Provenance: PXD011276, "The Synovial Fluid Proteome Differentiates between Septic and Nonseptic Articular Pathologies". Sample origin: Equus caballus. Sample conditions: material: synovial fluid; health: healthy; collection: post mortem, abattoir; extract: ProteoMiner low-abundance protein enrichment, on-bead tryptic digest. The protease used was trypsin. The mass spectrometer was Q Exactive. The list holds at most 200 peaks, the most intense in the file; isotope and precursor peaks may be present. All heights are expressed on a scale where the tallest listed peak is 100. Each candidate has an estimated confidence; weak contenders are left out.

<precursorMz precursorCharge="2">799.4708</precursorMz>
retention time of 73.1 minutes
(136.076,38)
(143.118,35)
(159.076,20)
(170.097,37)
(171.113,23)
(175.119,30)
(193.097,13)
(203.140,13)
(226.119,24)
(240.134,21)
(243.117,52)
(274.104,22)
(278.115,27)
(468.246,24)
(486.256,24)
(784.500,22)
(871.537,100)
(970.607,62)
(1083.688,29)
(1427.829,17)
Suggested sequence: AVSADALVSALQLLAR
Probability correct: 90%
Mods: none; Error: +4.5 ppm; Share of listed intensity explained: 60%; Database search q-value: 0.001; Protein: Timeless circadian regulator (APOF, F7B504); Location: 187-202; Taxon: Equus caballus
Fragment ions: 143.118 = a(2); 159.076 = int. SA; 171.113 = b(2); 175.119 = y(1); 240.134 = b(3)-H2O; 274.104 = int. SAD; 784.500 = y(7); 871.537 = y(8); 970.607 = y(9); 1083.688 = y(10); 1427.829 = y(14)